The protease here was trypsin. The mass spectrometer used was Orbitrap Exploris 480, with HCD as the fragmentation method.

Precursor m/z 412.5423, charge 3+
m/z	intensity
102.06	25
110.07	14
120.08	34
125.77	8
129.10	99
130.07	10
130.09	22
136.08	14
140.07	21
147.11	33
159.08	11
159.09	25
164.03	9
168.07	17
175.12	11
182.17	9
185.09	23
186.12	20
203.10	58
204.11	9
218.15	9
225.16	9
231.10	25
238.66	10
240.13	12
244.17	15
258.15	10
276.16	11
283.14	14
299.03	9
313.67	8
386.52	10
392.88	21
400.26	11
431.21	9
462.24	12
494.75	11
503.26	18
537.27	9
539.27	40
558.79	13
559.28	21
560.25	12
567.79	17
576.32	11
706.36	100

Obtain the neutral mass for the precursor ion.
The calculation (m/z − 1.00728) × 3 returns 1234.605 Da.

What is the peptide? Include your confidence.
TENGKPFWEK
Assignment confidence: confident, 99%

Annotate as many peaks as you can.
y1 = 147.11, y2 = 276.16, y3 = 462.24, y5 = 706.36, y8++ = 503.26, y9++ = 567.79, b2 = 231.10, y1-H2O = 129.10, y1-NH3 = 130.09, y2-H2O = 258.15, y2-NH3++ = 130.07, y8-NH3++ = 494.75, y9-H2O++ = 558.79, y9-NH3++ = 559.28, a2 = 203.10, int(GK) = 186.12, int(PFWE) = 560.25, immonium E = 102.06, immonium F = 120.08, immonium W = 159.09, a2 13C = 204.11

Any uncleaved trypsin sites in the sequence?
None were missed.

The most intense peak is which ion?
At m/z 706.36: y5, corresponding to the last 5 residues (PFWEK), charge 1+.